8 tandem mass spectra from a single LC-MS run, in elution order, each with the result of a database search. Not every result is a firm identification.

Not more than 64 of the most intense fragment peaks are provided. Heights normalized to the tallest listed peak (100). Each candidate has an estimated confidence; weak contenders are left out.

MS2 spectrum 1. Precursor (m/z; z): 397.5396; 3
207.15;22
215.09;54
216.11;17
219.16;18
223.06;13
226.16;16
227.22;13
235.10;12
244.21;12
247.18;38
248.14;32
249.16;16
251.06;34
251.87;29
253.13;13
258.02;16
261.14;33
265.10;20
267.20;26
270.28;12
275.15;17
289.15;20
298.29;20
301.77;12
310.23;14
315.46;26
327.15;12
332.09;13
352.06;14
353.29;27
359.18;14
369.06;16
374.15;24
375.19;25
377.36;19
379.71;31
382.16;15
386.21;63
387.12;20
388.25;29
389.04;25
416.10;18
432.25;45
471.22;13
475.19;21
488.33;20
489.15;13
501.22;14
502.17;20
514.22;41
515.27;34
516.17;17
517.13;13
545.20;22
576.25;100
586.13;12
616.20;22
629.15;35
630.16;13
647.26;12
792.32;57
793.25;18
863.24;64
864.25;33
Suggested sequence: TLIAYDHETK
Estimated probability: 99%
Calculated mass: 1189.5979 Da; From protein: Anthranilate synthase component 1 (trpE, P03963); Protein positions: 155-164; Organism: Bacillus subtilis; Neutral mass: 1189.597 Da; Order not shown by the fragments: H7-E8, T9-K10
Annotated peaks:
207.15;22 = ?
215.09;54 = b2
216.11;17 = ?
219.16;18 = ?
223.06;13 = ?
226.16;16 = ?
227.22;13 = ?
235.10;12 = ?
244.21;12 = ?
247.18;38 = ?
248.14;32 = y2
249.16;16 = ?
251.06;34 = ?
251.87;29 = ?
253.13;13 = ?
258.02;16 = ?
261.14;33 = ?
265.10;20 = ?
267.20;26 = ?
270.28;12 = ?
275.15;17 = ?
289.15;20 = ?
298.29;20 = ?
301.77;12 = ?
310.23;14 = ?
315.46;26 = ?
327.15;12 = ?
332.09;13 = ?
352.06;14 = ?
353.29;27 = ?
359.18;14 = y3-H2O
369.06;16 = ?
374.15;24 = ?
375.19;25 = ?
377.36;19 = ?
379.71;31 = ?
382.16;15 = ?
386.21;63 = ?
387.12;20 = ?
388.25;29 = ?
389.04;25 = ?
416.10;18 = ?
432.25;45 = y7^2
471.22;13 = ?
475.19;21 = ?
488.33;20 = ?
489.15;13 = ?
501.22;14 = ?
502.17;20 = ?
514.22;41 = y4
515.27;34 = ?
516.17;17 = ?
517.13;13 = ?
545.20;22 = y9^2
576.25;100 = ?
586.13;12 = ?
616.20;22 = ?
629.15;35 = y5
630.16;13 = y5+i
647.26;12 = ?
792.32;57 = y6
793.25;18 = y6+i
863.24;64 = y7
864.25;33 = y7+i

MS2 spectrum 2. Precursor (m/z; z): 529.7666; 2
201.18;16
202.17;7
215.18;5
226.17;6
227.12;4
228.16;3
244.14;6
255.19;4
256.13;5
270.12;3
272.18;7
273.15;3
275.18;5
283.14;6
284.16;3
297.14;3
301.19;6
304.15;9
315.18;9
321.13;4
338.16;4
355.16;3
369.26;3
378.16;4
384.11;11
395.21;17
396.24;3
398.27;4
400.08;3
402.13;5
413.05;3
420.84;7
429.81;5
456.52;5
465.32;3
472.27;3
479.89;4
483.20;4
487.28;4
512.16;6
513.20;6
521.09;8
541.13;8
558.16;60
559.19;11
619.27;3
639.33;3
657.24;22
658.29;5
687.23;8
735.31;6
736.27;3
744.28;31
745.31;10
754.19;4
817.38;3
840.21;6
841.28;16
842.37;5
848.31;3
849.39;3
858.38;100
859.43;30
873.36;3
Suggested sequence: SINSVYGYR
Estimated probability: 99%
Calculated mass: 1057.5193 Da; From protein: Uncharacterized protein YfhL (yfhL, O31580); Protein positions: 24-32; Organism: Bacillus subtilis; Neutral mass: 1057.519 Da; Order not shown by the fragments: S1-I2, Y8-R9
Annotated peaks:
201.18;16 = b2
202.17;7 = ?
215.18;5 = ?
226.17;6 = ?
227.12;4 = ?
228.16;3 = ?
244.14;6 = ?
255.19;4 = ?
256.13;5 = ?
270.12;3 = ?
272.18;7 = ?
273.15;3 = ?
275.18;5 = ?
283.14;6 = ?
284.16;3 = ?
297.14;3 = b3-H2O
301.19;6 = ?
304.15;9 = ?
315.18;9 = b3
321.13;4 = y2-NH3
338.16;4 = y2
355.16;3 = ?
369.26;3 = ?
378.16;4 = y3-NH3
384.11;11 = b4-H2O
395.21;17 = y3
396.24;3 = y3+i
398.27;4 = ?
400.08;3 = ?
402.13;5 = b4
413.05;3 = ?
420.84;7 = ?
429.81;5 = ?
456.52;5 = ?
465.32;3 = ?
472.27;3 = ?
479.89;4 = ?
483.20;4 = b5-H2O
487.28;4 = ?
512.16;6 = ?
513.20;6 = ?
521.09;8 = precursor-H2O^2
541.13;8 = y4-NH3
558.16;60 = y4
559.19;11 = y4+i
619.27;3 = ?
639.33;3 = ?
657.24;22 = y5
658.29;5 = y5+i
687.23;8 = ?
735.31;6 = ?
736.27;3 = ?
744.28;31 = y6
745.31;10 = y6+i
754.19;4 = ?
817.38;3 = ?
840.21;6 = ?
841.28;16 = y7-NH3
842.37;5 = y7-NH3+i
848.31;3 = ?
849.39;3 = ?
858.38;100 = y7
859.43;30 = y7+i
873.36;3 = ?

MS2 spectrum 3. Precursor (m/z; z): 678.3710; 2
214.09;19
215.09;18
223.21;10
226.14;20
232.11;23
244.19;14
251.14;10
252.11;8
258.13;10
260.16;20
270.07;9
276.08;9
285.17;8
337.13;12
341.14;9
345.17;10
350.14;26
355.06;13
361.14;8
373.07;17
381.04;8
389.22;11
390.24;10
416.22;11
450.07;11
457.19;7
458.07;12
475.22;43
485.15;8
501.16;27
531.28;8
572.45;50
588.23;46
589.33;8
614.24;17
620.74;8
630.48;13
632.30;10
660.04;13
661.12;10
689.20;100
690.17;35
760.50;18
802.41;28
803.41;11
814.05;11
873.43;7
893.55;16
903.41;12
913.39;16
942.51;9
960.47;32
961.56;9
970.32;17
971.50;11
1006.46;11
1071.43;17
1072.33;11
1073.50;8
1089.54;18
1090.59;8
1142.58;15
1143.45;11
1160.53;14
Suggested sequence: IVHIEDLFNQK
Estimated probability: 90%
Calculated mass: 1354.7245 Da; From protein: Uncharacterized protein YpmR (ypmR, P40766); Protein positions: 207-217; Organism: Bacillus subtilis; Neutral mass: 1354.727 Da; Order not shown by the fragments: I1-V2, E5-F8, N9-K11
Annotated peaks:
214.09;19 = ?
215.09;18 = ?
223.21;10 = ?
226.14;20 = ?
232.11;23 = ?
244.19;14 = ?
251.14;10 = ?
252.11;8 = ?
258.13;10 = y2-NH3
260.16;20 = ?
270.07;9 = ?
276.08;9 = ?
285.17;8 = ?
337.13;12 = ?
341.14;9 = ?
345.17;10 = ?
350.14;26 = b3
355.06;13 = ?
361.14;8 = ?
373.07;17 = ?
381.04;8 = ?
389.22;11 = y3
390.24;10 = ?
416.22;11 = ?
450.07;11 = ?
457.19;7 = ?
458.07;12 = ?
475.22;43 = ?
485.15;8 = ?
501.16;27 = ?
531.28;8 = ?
572.45;50 = y9^2
588.23;46 = ?
589.33;8 = ?
614.24;17 = ?
620.74;8 = ?
630.48;13 = ?
632.30;10 = y5-NH3
660.04;13 = ?
661.12;10 = ?
689.20;100 = ?
690.17;35 = ?
760.50;18 = ?
802.41;28 = b7-H2O
803.41;11 = b7-H2O+i
814.05;11 = ?
873.43;7 = ?
893.55;16 = y7
903.41;12 = ?
913.39;16 = ?
942.51;9 = ?
960.47;32 = ?
961.56;9 = ?
970.32;17 = ?
971.50;11 = ?
1006.46;11 = y8
1071.43;17 = ?
1072.33;11 = ?
1073.50;8 = ?
1089.54;18 = ?
1090.59;8 = ?
1142.58;15 = ?
1143.45;11 = ?
1160.53;14 = ?

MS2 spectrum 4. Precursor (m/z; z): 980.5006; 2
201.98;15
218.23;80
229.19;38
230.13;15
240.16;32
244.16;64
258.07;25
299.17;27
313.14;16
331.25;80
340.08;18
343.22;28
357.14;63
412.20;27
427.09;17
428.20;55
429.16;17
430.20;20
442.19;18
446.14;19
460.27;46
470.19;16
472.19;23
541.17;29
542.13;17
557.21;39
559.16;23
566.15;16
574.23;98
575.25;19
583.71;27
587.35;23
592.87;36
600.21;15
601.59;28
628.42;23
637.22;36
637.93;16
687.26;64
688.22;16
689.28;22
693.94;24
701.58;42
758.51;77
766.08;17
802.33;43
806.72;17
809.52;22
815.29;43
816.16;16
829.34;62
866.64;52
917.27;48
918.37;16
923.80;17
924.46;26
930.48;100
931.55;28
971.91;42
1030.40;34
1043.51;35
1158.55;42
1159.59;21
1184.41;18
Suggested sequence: IDNSEKDDITAAINELAK
Estimated probability: 99%
Calculated mass: 1958.9797 Da; From protein: Spore germination protein GerM (gerM, P39072); Protein positions: 247-264; Organism: Bacillus subtilis; Neutral mass: 1958.987 Da; Order not shown by the fragments: K6-D7, A12-I13, A17-K18
Annotated peaks:
201.98;15 = ?
218.23;80 = y2
229.19;38 = b2
230.13;15 = ?
240.16;32 = ?
244.16;64 = ?
258.07;25 = ?
299.17;27 = ?
313.14;16 = y3-H2O
331.25;80 = y3
340.08;18 = ?
343.22;28 = b3
357.14;63 = ?
412.20;27 = b4-H2O
427.09;17 = ?
428.20;55 = ?
429.16;17 = ?
430.20;20 = b4
442.19;18 = y4-H2O
446.14;19 = ?
460.27;46 = y4
470.19;16 = ?
472.19;23 = ?
541.17;29 = b5-H2O
542.13;17 = ?
557.21;39 = ?
559.16;23 = b5
566.15;16 = ?
574.23;98 = y5
575.25;19 = y5+i
583.71;27 = ?
587.35;23 = ?
592.87;36 = ?
600.21;15 = ?
601.59;28 = ?
628.42;23 = ?
637.22;36 = y12^2 or b12^2
637.93;16 = ?
687.26;64 = y6 or b6
688.22;16 = ?
689.28;22 = ?
693.94;24 = b13^2
701.58;42 = y13^2
758.51;77 = y7
766.08;17 = y14^2
802.33;43 = b7
806.72;17 = ?
809.52;22 = y15^2
815.29;43 = b15^2
816.16;16 = ?
829.34;62 = y8
866.64;52 = y16^2
917.27;48 = b8
918.37;16 = b8+i
923.80;17 = y17^2
924.46;26 = ?
930.48;100 = y9
931.55;28 = y9+i
971.91;42 = ?
1030.40;34 = b9
1043.51;35 = y10
1158.55;42 = y11
1159.59;21 = y11+i
1184.41;18 = b11-H2O

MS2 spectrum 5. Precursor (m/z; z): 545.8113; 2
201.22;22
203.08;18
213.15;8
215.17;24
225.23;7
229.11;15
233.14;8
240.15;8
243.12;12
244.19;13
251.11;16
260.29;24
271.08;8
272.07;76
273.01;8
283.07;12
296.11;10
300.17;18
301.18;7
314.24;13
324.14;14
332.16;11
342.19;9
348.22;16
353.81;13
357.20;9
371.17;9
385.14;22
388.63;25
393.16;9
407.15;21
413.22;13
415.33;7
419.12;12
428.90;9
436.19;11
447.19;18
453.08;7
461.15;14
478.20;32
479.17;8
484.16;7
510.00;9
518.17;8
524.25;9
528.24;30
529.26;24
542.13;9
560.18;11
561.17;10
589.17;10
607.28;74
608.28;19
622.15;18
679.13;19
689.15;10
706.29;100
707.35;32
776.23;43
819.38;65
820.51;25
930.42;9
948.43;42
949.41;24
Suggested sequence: AAELVEAFIK
Estimated probability: 99%
Calculated mass: 1089.6070 Da; From protein: Uncharacterized lipoprotein YcdA (ycdA, O34538); Protein positions: 344-353; Organism: Bacillus subtilis; Neutral mass: 1089.608 Da; Order not shown by the fragments: F8-K10
Annotated peaks:
201.22;22 = ?
203.08;18 = ?
213.15;8 = ?
215.17;24 = ?
225.23;7 = ?
229.11;15 = ?
233.14;8 = ?
240.15;8 = ?
243.12;12 = y2-NH3
244.19;13 = ?
251.11;16 = ?
260.29;24 = ?
271.08;8 = ?
272.07;76 = b3
273.01;8 = ?
283.07;12 = ?
296.11;10 = ?
300.17;18 = ?
301.18;7 = ?
314.24;13 = ?
324.14;14 = ?
332.16;11 = ?
342.19;9 = ?
348.22;16 = ?
353.81;13 = y6^2
357.20;9 = a4
371.17;9 = ?
385.14;22 = b4
388.63;25 = ?
393.16;9 = ?
407.15;21 = y3
413.22;13 = ?
415.33;7 = ?
419.12;12 = ?
428.90;9 = ?
436.19;11 = ?
447.19;18 = ?
453.08;7 = ?
461.15;14 = y4-NH3
478.20;32 = y4
479.17;8 = y4+i
484.16;7 = b5
510.00;9 = ?
518.17;8 = ?
524.25;9 = ?
528.24;30 = ?
529.26;24 = ?
542.13;9 = ?
560.18;11 = ?
561.17;10 = ?
589.17;10 = ?
607.28;74 = y5
608.28;19 = y5+i
622.15;18 = ?
679.13;19 = ?
689.15;10 = ?
706.29;100 = y6
707.35;32 = y6+i
776.23;43 = ?
819.38;65 = y7
820.51;25 = y7+i
930.42;9 = y8-H2O
948.43;42 = y8
949.41;24 = y8+i

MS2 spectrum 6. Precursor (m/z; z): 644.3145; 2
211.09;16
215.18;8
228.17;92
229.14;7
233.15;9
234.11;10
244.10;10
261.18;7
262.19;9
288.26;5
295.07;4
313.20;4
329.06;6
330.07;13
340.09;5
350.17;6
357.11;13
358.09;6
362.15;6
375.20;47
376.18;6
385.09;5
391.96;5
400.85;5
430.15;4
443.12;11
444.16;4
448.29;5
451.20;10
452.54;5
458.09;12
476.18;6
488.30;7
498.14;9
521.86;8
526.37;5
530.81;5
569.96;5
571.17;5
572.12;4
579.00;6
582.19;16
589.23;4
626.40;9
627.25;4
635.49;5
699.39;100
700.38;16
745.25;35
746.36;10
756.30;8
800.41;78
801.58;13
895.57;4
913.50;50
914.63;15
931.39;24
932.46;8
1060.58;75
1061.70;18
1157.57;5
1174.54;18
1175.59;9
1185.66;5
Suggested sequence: INEWYMYIR
Estimated probability: 99%
Calculated mass: 1286.6118 Da; From protein: Regulatory protein RapF (rapF, P71002); Protein positions: 14-22; Organism: Bacillus subtilis; Neutral mass: 1286.614 Da; Order not shown by the fragments: I8-R9
Annotated peaks:
211.09;16 = b2-NH3
215.18;8 = ?
228.17;92 = b2
229.14;7 = ?
233.15;9 = ?
234.11;10 = ?
244.10;10 = ?
261.18;7 = ?
262.19;9 = ?
288.26;5 = y2
295.07;4 = ?
313.20;4 = ?
329.06;6 = a3
330.07;13 = ?
340.09;5 = b3-NH3
350.17;6 = ?
357.11;13 = b3
358.09;6 = ?
362.15;6 = ?
375.20;47 = ?
376.18;6 = ?
385.09;5 = ?
391.96;5 = ?
400.85;5 = ?
430.15;4 = ?
443.12;11 = ?
444.16;4 = ?
448.29;5 = ?
451.20;10 = y3
452.54;5 = ?
458.09;12 = ?
476.18;6 = ?
488.30;7 = ?
498.14;9 = ?
521.86;8 = y7-H2O^2
526.37;5 = ?
530.81;5 = y7^2
569.96;5 = ?
571.17;5 = ?
572.12;4 = ?
579.00;6 = ?
582.19;16 = y4
589.23;4 = ?
626.40;9 = ?
627.25;4 = ?
635.49;5 = precursor-H2O^2
699.39;100 = ?
700.38;16 = ?
745.25;35 = y5
746.36;10 = y5+i
756.30;8 = ?
800.41;78 = ?
801.58;13 = ?
895.57;4 = ?
913.50;50 = ?
914.63;15 = ?
931.39;24 = y6
932.46;8 = y6+i
1060.58;75 = y7
1061.70;18 = y7+i
1157.57;5 = y8-NH3
1174.54;18 = y8
1175.59;9 = y8+i
1185.66;5 = ?

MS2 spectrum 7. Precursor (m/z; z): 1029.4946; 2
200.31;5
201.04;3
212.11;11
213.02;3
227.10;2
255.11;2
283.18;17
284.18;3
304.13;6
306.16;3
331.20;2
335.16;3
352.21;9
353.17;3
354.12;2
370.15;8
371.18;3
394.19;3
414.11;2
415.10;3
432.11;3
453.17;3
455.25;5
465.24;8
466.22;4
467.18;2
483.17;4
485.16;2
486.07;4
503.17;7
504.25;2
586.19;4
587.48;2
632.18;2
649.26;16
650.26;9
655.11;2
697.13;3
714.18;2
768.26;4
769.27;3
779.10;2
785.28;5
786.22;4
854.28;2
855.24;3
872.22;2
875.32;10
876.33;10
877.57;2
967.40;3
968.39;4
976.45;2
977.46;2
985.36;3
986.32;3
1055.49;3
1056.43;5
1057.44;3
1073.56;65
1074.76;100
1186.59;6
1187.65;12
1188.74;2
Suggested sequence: AQMGDPNASIPTPEPVFMR
Estimated probability: 99%
Calculated mass: 2056.9710 Da; From protein: Urease subunit alpha (ureC, P77837); Protein positions: 458-476; Organism: Bacillus subtilis; Neutral mass: 2056.975 Da; Order not shown by the fragments: A1-M3, G4-D5, P6-N7, P13-E14, P15-V16, M18-R19
Annotated peaks:
200.31;5 = ?
201.04;3 = ?
212.11;11 = ?
213.02;3 = ?
227.10;2 = ?
255.11;2 = ?
283.18;17 = ?
284.18;3 = ?
304.13;6 = ?
306.16;3 = y2
331.20;2 = b3
335.16;3 = ?
352.21;9 = ?
353.17;3 = ?
354.12;2 = ?
370.15;8 = b4-H2O
371.18;3 = ?
394.19;3 = ?
414.11;2 = ?
415.10;3 = ?
432.11;3 = ?
453.17;3 = y3
455.25;5 = ?
465.24;8 = ?
466.22;4 = ?
467.18;2 = ?
483.17;4 = ?
485.16;2 = b5-H2O
486.07;4 = b5-NH3
503.17;7 = b5
504.25;2 = b5+i
586.19;4 = ?
587.48;2 = ?
632.18;2 = ?
649.26;16 = y5
650.26;9 = ?
655.11;2 = ?
697.13;3 = b7-NH3
714.18;2 = b7
768.26;4 = b8-NH3
769.27;3 = b8-NH3+i
779.10;2 = ?
785.28;5 = b8
786.22;4 = ?
854.28;2 = b9-H2O
855.24;3 = ?
872.22;2 = b9
875.32;10 = y7
876.33;10 = ?
877.57;2 = ?
967.40;3 = b10-H2O
968.39;4 = b10-NH3
976.45;2 = y8
977.46;2 = ?
985.36;3 = b10
986.32;3 = b10+i
1055.49;3 = y9-H2O
1056.43;5 = y9-NH3
1057.44;3 = y9-NH3+i
1073.56;65 = y9
1074.76;100 = ?
1186.59;6 = y10
1187.65;12 = ?
1188.74;2 = ?

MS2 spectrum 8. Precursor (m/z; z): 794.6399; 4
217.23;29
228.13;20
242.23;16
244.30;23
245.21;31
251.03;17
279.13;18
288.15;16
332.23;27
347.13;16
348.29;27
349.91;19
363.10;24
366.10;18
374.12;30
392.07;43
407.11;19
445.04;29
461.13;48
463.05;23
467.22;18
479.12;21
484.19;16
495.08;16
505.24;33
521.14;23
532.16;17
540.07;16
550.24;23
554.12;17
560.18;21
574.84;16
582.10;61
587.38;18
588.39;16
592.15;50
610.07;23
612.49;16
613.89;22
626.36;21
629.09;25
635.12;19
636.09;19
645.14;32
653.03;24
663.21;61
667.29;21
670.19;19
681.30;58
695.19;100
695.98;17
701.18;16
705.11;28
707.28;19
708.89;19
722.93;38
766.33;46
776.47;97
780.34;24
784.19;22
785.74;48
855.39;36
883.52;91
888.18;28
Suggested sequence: EAIREAGGVPFEFNTIGVDDGIAM[+15.9949]GHIGMR
Estimated probability: 80%
Other candidates: EAIREAGGVPFEFNTIGVDDGIAMGHIGM[+15.9949]R (10%)
The site of the modification is ambiguous.
From protein: Dihydroxy-acid dehydratase (ilvD, P51785); Protein positions: 62-91; Organism: Bacillus subtilis; Neutral mass: 3174.530 Da
Annotated peaks under the best match:
217.23;29 = ?
228.13;20 = ?
242.23;16 = ?
244.30;23 = ?
245.21;31 = ?
251.03;17 = ?
279.13;18 = ?
288.15;16 = y2-H2O
332.23;27 = ?
347.13;16 = ?
348.29;27 = ?
349.91;19 = ?
363.10;24 = y3
366.10;18 = ?
374.12;30 = ?
392.07;43 = ?
407.11;19 = ?
445.04;29 = ?
461.13;48 = ?
463.05;23 = ?
467.22;18 = ?
479.12;21 = ?
484.19;16 = ?
495.08;16 = ?
505.24;33 = ?
521.14;23 = ?
532.16;17 = ?
540.07;16 = ?
550.24;23 = ?
554.12;17 = ?
560.18;21 = ?
574.84;16 = ?
582.10;61 = ?
587.38;18 = ?
588.39;16 = ?
592.15;50 = ?
610.07;23 = ?
612.49;16 = ?
613.89;22 = ?
626.36;21 = ?
629.09;25 = b12^2
635.12;19 = ?
636.09;19 = ?
645.14;32 = ?
653.03;24 = ?
663.21;61 = ?
667.29;21 = ?
670.19;19 = y6 or b6
681.30;58 = ?
695.19;100 = ?
695.98;17 = ?
701.18;16 = ?
705.11;28 = ?
707.28;19 = ?
708.89;19 = ?
722.93;38 = y14^2
766.33;46 = ?
776.47;97 = ?
780.34;24 = ?
784.19;22 = ?
785.74;48 = ?
855.39;36 = ?
883.52;91 = b9
888.18;28 = ?

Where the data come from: Organism of origin: Bacillus subtilis subsp. subtilis NCIB 3610 = ATCC 6051 = DSM 10. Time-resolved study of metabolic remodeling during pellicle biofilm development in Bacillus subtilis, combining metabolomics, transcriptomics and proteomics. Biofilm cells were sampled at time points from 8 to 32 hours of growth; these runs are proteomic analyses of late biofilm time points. Experimental condition: strain: NCIB 3610; material: pellicle biofilm cells; time: 32 h. The sample was digested using trypsin. The fragmentation method was HCD. Expect fragment mass errors of up to 0.5 m/z.